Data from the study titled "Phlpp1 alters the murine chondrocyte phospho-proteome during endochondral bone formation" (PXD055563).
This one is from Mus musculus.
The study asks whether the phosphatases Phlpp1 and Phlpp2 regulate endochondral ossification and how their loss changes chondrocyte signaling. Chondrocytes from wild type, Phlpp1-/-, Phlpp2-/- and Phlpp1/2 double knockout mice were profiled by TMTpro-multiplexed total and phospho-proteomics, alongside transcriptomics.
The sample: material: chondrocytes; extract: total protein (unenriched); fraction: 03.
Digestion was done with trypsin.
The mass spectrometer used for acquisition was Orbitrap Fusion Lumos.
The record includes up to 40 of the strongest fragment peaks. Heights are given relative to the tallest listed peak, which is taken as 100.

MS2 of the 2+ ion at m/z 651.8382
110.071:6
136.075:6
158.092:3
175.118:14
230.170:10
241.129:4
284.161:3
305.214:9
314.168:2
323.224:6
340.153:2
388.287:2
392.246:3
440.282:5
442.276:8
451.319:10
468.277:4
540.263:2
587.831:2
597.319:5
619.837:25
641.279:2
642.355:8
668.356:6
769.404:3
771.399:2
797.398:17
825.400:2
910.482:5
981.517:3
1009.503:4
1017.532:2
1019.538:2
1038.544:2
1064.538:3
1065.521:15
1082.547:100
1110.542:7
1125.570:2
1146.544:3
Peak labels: 175.118 y1 +R; 468.277 b1 +(tmtpro)-Y; 597.319 b2 +E; 668.356 b3 +A; 797.398 b4 +E; 910.482 b5 +L; 981.517 b6 +A; 158.092 y1-NH3; 442.276 y4-CH4SO; 642.355 y6-CH4SO; 771.399 y7-CH4SO; 1110.542 b7-H2O; 440.282 a1; 769.404 a4; 619.837 prec-CH4SO++; 314.168 int(AEL); 136.075 Imm-Y; 305.214 whole tag
Leading candidate: (tmtpro)-YEAELAM(ox)R [0.99]
Mods: a TMTpro tag on the N-terminus and oxidation on M7
Precursor error: +0.6 ppm
Intensity explained: 41%
Bond coverage: 7 of 7
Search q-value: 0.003
Residues the ladder does not order: none